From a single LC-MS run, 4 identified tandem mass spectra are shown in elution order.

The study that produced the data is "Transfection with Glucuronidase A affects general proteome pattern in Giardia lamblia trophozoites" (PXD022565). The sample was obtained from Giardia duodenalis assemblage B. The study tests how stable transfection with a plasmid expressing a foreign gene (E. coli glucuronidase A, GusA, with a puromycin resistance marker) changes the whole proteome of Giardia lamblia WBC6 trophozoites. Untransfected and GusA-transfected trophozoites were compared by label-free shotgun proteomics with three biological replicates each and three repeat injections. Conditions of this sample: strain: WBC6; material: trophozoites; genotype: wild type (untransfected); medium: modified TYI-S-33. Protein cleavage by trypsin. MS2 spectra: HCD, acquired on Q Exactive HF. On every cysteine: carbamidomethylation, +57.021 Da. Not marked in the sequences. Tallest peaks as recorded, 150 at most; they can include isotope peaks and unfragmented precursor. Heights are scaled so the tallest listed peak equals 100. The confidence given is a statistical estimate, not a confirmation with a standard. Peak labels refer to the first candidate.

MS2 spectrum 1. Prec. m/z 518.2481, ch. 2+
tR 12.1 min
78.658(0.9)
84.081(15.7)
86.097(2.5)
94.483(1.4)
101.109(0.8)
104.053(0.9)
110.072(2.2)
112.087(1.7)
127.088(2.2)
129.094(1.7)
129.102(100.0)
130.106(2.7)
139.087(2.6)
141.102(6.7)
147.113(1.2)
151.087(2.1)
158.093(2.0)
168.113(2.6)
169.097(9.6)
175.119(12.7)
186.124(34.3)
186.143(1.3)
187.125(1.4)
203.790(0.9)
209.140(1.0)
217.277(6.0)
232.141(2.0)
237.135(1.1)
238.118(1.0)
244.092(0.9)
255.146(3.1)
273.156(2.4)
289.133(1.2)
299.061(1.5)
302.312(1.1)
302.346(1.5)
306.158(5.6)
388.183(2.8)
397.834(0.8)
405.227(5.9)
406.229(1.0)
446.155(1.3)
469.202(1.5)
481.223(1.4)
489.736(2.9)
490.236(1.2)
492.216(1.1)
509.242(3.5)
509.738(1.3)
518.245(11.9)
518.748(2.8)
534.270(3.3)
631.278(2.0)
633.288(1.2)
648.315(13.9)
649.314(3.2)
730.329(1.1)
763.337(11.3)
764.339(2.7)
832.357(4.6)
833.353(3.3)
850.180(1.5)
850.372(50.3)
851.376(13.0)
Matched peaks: 850.372 y7, 186.124 b2, 84.081 Imm-K-NH3, 648.315 y5, 851.376 y7 13C, 175.119 y1, 518.245 prec(2+), 763.337 y6, 169.097 b2-NH3, 405.227 y3, 306.158 y2, 832.357 y7-H2O, 509.242 prec-H2O(2+), 534.270 y4, 833.353 y7-H2O 13C, 649.314 y5 13C, 255.146 b3-H2O, 489.736 y8(2+), 388.183 b4, 518.748 prec(2+) 13C, 764.339 y6 13C, 168.113 b2-H2O, 273.156 b3, 158.093 y1-NH3, 631.278 b6, 112.087 Imm-R-NH3, 481.223 y8-NH3(2+), 187.125 b2 13C, 509.738 prec-NH3(2+), 446.155 internal SDNE, 490.236 y8(2+) 13C, 289.133 y2-NH3, 730.329 b7, 406.229 y3 13C, 244.092 internal NE, 104.053 Imm-M, 101.109 Imm-K
Suggested sequence: GKSDNEVMR
Probability: 99%
Theoretical neutral mass: 1034.4815 Da
Bonds covered: 8 of 8
Residues whose order the peaks leave open: none

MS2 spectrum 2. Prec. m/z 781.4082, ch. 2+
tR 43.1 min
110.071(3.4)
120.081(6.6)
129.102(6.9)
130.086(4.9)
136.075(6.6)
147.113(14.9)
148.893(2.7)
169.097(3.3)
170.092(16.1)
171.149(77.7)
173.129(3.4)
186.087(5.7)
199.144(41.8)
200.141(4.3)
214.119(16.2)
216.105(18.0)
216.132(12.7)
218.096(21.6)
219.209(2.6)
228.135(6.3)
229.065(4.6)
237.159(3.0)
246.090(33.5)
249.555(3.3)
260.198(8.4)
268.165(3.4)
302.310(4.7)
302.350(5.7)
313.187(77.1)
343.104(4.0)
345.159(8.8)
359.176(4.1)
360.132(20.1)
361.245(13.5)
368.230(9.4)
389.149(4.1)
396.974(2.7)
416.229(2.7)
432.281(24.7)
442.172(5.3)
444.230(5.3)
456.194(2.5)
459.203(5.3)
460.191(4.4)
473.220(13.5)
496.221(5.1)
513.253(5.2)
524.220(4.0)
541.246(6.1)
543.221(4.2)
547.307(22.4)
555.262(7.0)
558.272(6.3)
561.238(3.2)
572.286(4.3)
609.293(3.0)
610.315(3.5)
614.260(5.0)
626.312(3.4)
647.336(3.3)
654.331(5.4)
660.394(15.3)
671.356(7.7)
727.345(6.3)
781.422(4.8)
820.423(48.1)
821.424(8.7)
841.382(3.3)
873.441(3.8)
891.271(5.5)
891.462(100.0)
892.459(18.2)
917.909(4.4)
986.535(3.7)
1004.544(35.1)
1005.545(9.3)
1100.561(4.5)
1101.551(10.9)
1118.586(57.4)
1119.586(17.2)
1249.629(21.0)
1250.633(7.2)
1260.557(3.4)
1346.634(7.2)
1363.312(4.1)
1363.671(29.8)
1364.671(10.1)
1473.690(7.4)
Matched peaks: 891.462 y8, 171.149 a2, 313.187 b3, 1118.586 y10, 820.423 y7, 199.144 b2, 1004.544 y9, 246.090 internal NM, 1363.671 y12, 432.281 y4, 547.307 y5, 218.096 internal NM-CO, 1249.629 y11, 360.132 internal NMN, 892.459 y8 13C, 1119.586 y10 13C, 214.119 internal VN, 660.394 y6, 147.113 y1, 473.220 internal NMNL, 361.245 y3, 1101.551 y10-NH3, 1364.671 y12 13C, 1005.545 y9 13C, 345.159 internal VNM, 821.424 y7 13C, 260.198 y2, 671.356 b6, 1250.633 y11 13C, 1346.634 y12-NH3, 129.102 y1-H2O, 558.272 b5, 228.135 internal NL, 541.246 b5-NH3, 654.331 b6-NH3, 444.230 b4, 459.203 internal VNMN, 130.086 y1-NH3, 200.141 internal NL-CO, 359.176 internal MNL, 389.149 internal CID, 873.441 y8-H2O, 986.535 y9-H2O
Suggested sequence: VVNMNLACIDATIK
Probability: 99%
Theoretical neutral mass: 1560.8004 Da
Bonds covered: 12 of 13
Residues whose order the peaks leave open: none

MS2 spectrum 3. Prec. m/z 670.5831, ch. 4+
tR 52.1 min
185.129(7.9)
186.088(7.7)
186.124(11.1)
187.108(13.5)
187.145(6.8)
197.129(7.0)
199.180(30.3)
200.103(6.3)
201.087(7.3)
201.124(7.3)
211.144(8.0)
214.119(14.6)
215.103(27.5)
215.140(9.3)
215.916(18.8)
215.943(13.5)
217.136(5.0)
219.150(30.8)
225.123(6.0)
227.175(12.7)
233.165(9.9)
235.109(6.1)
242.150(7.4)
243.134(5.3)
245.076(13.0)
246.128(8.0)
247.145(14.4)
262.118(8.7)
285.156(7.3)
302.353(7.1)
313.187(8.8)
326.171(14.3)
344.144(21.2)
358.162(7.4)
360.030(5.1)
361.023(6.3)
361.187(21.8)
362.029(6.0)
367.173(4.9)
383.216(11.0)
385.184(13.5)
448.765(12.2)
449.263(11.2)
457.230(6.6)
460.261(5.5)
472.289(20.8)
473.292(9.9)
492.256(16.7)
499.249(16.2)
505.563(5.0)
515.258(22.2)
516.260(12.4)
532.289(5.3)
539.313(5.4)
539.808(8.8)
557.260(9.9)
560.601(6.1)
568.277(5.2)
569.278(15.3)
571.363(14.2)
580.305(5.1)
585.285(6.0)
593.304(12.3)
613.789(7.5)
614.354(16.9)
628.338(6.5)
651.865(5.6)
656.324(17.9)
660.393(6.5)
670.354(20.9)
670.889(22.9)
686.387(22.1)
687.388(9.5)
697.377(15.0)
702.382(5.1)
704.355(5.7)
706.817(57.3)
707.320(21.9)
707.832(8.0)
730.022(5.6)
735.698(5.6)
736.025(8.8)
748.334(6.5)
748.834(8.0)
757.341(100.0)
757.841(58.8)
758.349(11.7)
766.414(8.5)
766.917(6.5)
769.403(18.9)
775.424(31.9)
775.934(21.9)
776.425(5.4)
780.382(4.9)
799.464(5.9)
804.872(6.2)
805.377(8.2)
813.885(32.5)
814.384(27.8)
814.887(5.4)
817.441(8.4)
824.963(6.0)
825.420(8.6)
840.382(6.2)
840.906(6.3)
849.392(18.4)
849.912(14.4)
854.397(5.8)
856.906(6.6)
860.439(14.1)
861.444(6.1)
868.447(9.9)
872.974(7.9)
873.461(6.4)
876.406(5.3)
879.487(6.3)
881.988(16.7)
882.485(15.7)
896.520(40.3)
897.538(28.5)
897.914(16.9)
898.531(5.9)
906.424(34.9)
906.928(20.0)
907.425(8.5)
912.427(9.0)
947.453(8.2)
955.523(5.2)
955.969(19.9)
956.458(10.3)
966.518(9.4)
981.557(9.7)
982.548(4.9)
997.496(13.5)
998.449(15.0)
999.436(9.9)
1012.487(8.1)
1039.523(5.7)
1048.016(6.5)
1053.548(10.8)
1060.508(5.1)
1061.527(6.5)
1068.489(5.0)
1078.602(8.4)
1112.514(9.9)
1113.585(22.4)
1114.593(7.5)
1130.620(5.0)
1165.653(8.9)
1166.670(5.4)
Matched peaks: 757.341 y13(2+), 757.841 y13(2+) 13C, 706.817 y12(2+), 906.424 y16(2+), 813.885 y14(2+), 814.384 y14(2+) 13C, 215.103 b2, 707.320 y12(2+) 13C, 344.144 b3, 906.928 y16(2+) 13C, 955.969 y17(2+), 769.403 b7, 849.392 y15(2+), 656.324 b6, 897.914 y16-NH3(2+), 499.249 y8(2+), 569.278 y5, 697.377 y6, 860.439 y7, 997.496 y8, 187.108 a2, 758.349 y13(2+) 13C2, 383.216 y3, 1053.548 b10, 1112.514 y9, 313.187 internal LQA, 907.425 y16(2+) 13C2, 805.377 y14-NH3(2+), 947.453 y17-NH3(2+), 1012.487 y18(2+), 748.834 y13-NH3(2+), 613.789 y10(2+), 358.162 internal DEL, 285.156 internal VNA, 457.230 b4, 748.334 y13-H2O(2+), 1048.016 y19(2+), 840.382 y15-H2O(2+), 804.872 y14-H2O(2+), 861.444 y7 13C, 585.285 b5, 704.355 b19(3+), 1039.523 y19-NH3(2+), 814.887 y14(2+) 13C2
Suggested sequence: VDELQALVNALTGENDHYKGEHAR
Probability: 99%
Theoretical neutral mass: 2678.3049 Da
Bonds covered: 18 of 23
Residues whose order the peaks leave open: V1-D2, G13-E14, G20-E21, H22-R24

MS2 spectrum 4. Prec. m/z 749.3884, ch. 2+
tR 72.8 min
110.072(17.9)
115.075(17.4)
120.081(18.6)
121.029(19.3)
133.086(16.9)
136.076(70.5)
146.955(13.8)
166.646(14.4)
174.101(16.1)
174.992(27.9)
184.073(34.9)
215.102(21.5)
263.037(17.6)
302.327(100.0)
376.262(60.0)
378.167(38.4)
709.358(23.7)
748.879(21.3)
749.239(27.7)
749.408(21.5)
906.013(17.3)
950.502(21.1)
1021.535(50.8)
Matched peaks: 136.076 Imm-Y, 1021.535 y9, 378.167 b3, 709.358 y6, 215.102 b2, 950.502 y8
Suggested sequence: DVYVAQISLGYNR
Probability: 90%
Theoretical neutral mass: 1496.7623 Da
Bonds covered: 5 of 12
Residues whose order the peaks leave open: D1-V2, Q6-I7, S8-R13